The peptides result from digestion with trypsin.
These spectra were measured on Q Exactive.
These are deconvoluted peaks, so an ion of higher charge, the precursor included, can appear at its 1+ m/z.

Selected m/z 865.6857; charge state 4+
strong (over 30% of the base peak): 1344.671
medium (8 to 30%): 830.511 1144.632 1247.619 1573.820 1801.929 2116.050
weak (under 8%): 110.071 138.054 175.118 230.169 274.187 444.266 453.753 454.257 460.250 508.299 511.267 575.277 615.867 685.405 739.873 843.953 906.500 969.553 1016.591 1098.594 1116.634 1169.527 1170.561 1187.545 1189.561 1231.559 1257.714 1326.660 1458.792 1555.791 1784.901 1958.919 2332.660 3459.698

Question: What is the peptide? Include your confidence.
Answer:
* (+229.16)-QK(+229.16)DGQELSNDLDAQDPPEDMK(+229.16)QDR - 99%

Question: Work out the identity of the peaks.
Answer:
- y1+, 175.118
- tag ion, 230.169
- b4++, 444.266
- y5++, 453.753
- b5++, 508.299
- y6++, 511.267
- b3+, 830.511
- b11++, 843.953
- y5+, 906.500
- a6+, 1116.634
- b6+, 1144.632
- y8+, 1247.619
- b7+, 1257.714
- y9-H2O+, 1326.660
- y9+, 1344.671
- b9+, 1458.792
- b10+, 1573.820
- b12-NH3+, 1784.901
- b12+, 1801.929
- b15+, 2116.050
- p+, 3459.698